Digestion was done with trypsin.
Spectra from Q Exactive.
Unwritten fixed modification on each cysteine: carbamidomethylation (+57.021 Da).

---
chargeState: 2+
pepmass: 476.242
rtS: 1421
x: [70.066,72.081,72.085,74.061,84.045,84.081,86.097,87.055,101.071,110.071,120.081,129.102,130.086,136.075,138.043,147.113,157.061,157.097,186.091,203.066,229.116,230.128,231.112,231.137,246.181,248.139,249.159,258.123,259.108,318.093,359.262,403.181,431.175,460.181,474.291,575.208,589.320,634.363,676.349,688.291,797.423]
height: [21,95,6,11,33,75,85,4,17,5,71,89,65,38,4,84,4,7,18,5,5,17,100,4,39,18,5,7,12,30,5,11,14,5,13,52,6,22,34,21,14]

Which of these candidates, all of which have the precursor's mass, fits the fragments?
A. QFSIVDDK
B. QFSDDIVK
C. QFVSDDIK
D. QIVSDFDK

B, peptide QFSDDIVK.

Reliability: 0.99
Annotation: y1 at 147.113 | y2 at 246.181 | y3 at 359.262 | y4 at 474.291 | y5 at 589.320 | y6 at 676.349 | y1-H2O at 129.102 | y1-NH3 at 130.086 | b2-H2O at 258.123 | b2-NH3 at 259.108 | b4-H2O at 460.181 | b5-H2O at 575.208 | b6-H2O at 688.291 | a1 at 101.071 | a2 at 248.139 | int SD at 203.066 | int DI at 229.116 | int SDD at 318.093 | int SDDI at 431.175 | immonium V at 72.081 | immonium Q-NH3 at 84.045 | immonium K-NH3 at 84.081 | immonium L/I at 86.097 | immonium F at 120.081